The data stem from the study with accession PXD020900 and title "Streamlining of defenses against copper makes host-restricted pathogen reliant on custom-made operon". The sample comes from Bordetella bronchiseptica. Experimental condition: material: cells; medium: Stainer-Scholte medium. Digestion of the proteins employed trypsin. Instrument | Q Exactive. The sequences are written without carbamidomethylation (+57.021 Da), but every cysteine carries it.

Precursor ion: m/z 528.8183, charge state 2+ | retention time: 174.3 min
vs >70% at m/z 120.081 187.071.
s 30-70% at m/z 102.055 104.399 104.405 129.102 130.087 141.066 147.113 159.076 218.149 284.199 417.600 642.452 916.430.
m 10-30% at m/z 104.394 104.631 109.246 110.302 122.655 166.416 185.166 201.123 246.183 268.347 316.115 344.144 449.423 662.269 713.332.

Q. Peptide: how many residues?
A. 10 residues.

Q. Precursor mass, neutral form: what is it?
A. First m/z − 1.00728, then × 2: 1055.622 Da.

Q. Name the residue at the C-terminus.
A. K, lysine.

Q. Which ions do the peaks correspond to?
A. 102.055: immonium E | 129.102: y(1)-H2O | 130.087: y(1)-NH3 | 147.113: y(1) | 159.076: a(2) | 187.071: b(2) | 246.183: y(2) | 284.199: internal IGL | 316.115: b(3) | 344.144: internal DEV | 642.452: y(6)

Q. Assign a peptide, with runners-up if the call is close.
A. ADEVIGLLVK
Match confidence: 99%
Lower-ranked matches: nothing close

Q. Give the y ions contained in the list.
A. y1, y2 and y6.

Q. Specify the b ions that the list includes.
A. b2 and b3.

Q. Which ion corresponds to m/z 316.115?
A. You are looking at b(3) at m/z 316.115, which corresponds to the first 3 residues (ADE), charge 1+.